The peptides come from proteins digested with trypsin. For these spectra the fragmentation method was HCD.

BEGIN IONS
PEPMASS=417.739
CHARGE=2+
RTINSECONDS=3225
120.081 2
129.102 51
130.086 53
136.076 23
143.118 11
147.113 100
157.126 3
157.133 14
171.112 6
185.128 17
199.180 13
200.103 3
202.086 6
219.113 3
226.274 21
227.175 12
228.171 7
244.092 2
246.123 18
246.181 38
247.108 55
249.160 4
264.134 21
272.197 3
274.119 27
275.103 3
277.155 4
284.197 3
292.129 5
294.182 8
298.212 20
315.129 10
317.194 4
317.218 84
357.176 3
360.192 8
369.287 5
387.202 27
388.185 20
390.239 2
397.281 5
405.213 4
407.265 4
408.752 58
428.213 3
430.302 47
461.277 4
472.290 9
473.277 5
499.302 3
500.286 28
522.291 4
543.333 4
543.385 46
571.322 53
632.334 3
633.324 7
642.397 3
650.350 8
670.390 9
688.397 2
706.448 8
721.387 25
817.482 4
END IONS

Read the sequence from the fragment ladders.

Taking the precursor at m/z 417.739 with its charge of 2+, we get a neutral mass of 833.463 Da.

For the y series, read from the C-terminus and start from water plus a proton (19.018):
y1 147.113: +128.095 = K
y2 294.182: +147.069 = F
y3 407.265: +113.083 = L/I
y4 522.291: +115.026 = D
y5 650.350: +128.059 = Q
y6 721.387: +71.037 = A
Remainder from the last y ion to MH+: 113.08 = L/I

Starting from a proton (1.007), the b series reads from the N-terminus:
b2 185.128: +184.121 = tentatively A + L/I, order unknown
b4 428.213: +243.085 = tentatively D + Q, or E + N, or G + W, order unknown
From the last b ion up to MH+ less water: 388.25 = residues not identified by this step

Spectrum assigned to IAQDIFK (calc. 833.465 Da). Caveat: nothing in these steps tells L from I.

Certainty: 99%
Marked peaks: 120.081 -> immonium F, 129.102 -> y1-H2O, 130.086 -> y1-NH3, 147.113 -> y1, 157.133 -> a2, 185.128 -> b2, 277.155 -> y2-NH3, 294.182 -> y2, 315.129 -> internal AQD, 357.176 -> internal QDI, 390.239 -> y3-NH3, 407.265 -> y3, 428.213 -> b4, 522.291 -> y4, 632.334 -> y5-H2O, 633.324 -> y5-NH3, 650.350 -> y5, 721.387 -> y6